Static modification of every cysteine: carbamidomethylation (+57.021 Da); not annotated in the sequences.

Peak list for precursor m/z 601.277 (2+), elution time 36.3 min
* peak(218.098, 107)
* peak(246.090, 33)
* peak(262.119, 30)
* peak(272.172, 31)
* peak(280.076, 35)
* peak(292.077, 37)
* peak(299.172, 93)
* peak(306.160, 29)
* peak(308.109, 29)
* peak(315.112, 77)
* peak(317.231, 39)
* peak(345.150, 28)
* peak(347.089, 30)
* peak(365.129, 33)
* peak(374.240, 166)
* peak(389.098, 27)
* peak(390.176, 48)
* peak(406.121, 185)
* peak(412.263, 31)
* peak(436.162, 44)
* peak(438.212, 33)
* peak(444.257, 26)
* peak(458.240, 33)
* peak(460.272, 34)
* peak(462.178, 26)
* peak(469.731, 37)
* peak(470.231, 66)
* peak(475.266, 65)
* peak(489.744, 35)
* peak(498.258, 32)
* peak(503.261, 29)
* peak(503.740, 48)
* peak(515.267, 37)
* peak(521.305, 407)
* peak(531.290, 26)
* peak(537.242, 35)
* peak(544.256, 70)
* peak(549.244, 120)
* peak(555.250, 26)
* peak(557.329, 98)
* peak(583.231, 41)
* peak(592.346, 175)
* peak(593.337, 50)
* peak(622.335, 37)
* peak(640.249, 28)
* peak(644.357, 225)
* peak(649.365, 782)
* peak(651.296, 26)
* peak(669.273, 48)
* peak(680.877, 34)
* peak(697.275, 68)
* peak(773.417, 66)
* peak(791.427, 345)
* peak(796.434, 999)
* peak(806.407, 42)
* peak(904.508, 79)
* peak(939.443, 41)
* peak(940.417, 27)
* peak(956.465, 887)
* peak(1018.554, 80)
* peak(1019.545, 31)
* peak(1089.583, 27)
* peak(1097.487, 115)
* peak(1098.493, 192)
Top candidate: NMCFGAFGGIK
Reliability: 0.99
Mods: only the fixed ones
Chemical formula: C53H80N14O14S2
Calculated mass: 1200.5420 Da
Intensity explained: 59%
Bonds covered: 7 of 10
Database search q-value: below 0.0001
Residues the ladder does not order: G8-K11
Ions assigned:
ion	m/z
y(4)	374.240
y(5)	521.305
y(6)	592.346
y(7)	649.365
y(8)	796.434
y(9)	956.465
y(10)++	544.256
b(2)	246.090
b(3)	406.121
y(9)-NH3	939.443
b(3)-NH3	389.098
a(2)	218.098
int(FGG)	262.119
int(MC)	292.077
int(CF)	308.109
int(CFG)	365.129
int(CFGA)	436.162

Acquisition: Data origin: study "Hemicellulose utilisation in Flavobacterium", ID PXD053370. The sample analysed here came from Flavobacterium sp. F52. Cultures harvested at mid-late growth, lysed by boiling in LDS buffer, single SDS-PAGE gel band excised, reduced/alkylated, trypsin digested; nanoLC-ESI-MS/MS on Orbitrap Fusion, 60 min gradient, 25 cm column; MaxQuant LFQ. Sample details: material: whole cells; medium: minimal A medium with glucose. The proteins had been digested by trypsin. For these measurements the instrument was Orbitrap Fusion.